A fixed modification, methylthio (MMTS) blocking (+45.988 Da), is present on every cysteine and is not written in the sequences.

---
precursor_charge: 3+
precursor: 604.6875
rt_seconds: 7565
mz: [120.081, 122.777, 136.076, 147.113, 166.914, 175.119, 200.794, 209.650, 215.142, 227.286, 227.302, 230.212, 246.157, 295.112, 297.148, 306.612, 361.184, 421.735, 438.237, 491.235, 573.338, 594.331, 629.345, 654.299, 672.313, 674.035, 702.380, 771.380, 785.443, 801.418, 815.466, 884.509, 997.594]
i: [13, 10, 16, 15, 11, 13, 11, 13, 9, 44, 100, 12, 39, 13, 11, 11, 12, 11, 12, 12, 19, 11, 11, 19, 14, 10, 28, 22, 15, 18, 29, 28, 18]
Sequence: KVIELSDVILEVLDAR, probability 99%
PTMs: none
Elemental formula: C81H142N20O26
Mass error: +0.1 ppm
Matched intensity: 32%
Neutral mass: 1811.041 Da
Cleavage: one end was not made by the enzyme
Stretches of unproven order: K1-D7, V12-L13
Matched peaks: y1 at 175.119; y2 at 246.157; y3 at 361.184; y5 at 573.338; y6 at 702.380; b7 at 785.443; y7 at 815.466; b8 at 884.509; b9 at 997.594

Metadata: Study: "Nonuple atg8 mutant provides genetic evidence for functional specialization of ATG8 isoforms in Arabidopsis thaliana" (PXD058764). The sample originates from Arabidopsis thaliana. Sample conditions: strain: Col-0; material: seedlings, 7-day-old; extract: streptavidin pull-down of biotinylated proteins, on-bead trypsin digest. Proteolysis: trypsin. Spectra from Orbitrap Exploris 480, fragmentation method HCD.